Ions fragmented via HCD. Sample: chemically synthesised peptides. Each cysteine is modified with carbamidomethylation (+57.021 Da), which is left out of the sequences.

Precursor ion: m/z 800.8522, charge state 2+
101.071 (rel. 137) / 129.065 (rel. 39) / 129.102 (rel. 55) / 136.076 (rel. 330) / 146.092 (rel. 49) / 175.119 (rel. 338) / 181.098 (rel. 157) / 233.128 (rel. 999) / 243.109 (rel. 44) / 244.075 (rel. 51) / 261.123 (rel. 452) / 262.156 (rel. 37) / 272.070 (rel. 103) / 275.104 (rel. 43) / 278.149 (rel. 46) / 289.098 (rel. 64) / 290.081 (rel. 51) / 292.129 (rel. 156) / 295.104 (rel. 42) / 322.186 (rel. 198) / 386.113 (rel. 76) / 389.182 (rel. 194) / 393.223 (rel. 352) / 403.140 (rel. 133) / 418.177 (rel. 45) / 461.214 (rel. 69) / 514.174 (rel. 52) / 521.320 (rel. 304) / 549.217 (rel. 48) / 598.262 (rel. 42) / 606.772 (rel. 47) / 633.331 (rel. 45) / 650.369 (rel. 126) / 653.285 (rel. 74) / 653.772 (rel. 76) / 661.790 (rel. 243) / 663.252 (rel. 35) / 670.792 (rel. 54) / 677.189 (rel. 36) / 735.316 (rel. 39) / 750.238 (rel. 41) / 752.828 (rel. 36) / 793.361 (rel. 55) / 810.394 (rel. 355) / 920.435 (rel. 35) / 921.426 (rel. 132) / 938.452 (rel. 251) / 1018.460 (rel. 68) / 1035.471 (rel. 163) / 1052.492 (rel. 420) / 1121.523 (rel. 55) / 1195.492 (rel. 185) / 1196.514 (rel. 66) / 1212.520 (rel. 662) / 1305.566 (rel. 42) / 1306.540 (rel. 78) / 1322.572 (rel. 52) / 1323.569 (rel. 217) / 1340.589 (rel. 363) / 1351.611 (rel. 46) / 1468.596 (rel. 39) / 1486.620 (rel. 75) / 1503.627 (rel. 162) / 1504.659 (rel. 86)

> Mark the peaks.
233.128 [a2]; 1212.520 [y9]; 261.123 [b2]; 1052.492 [y8]; 1340.589 [y10]; 810.394 [y6]; 393.223 [y3]; 175.119 [y1]; 136.076 [imm. Y]; 521.320 [y4]; 938.452 [y7]; 661.790 [y10-H2O 2+]; 1323.569 [y10-NH3]; 322.186 [y2]; 389.182 [b3]; 1195.492 [y9-NH3]; 1035.471 [y8-NH3]; 1503.627 [y11]; 292.129 [internal-YQ]; 101.071 [imm. Q]; 403.140 [internal-QCN]; 921.426 [y7-NH3]; 650.369 [y5]; 272.070 [internal-CE-H2O]; 1486.620 [y11-NH3]; 461.214 [y7-NH3 2+]; 289.098 [internal-QC]; 793.361 [y6-NH3]; 670.792 [y10 2+]; 1322.572 [y10-H2O]; 290.081 [internal-CE]; 549.217 [b4]; 606.772 [y9 2+]; 633.331 [y5-NH3]; 418.177 [internal-CEK]; 243.109 [b2-H2O]; 598.262 [y9-NH3 2+]; 920.435 [y7-H2O]; 663.252 [b5]

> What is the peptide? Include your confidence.
PYQCNQCEKAFR 99%

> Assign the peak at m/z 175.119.
The annotation at m/z 175.119 is y1, which stands for the last residue (R), charge 1+.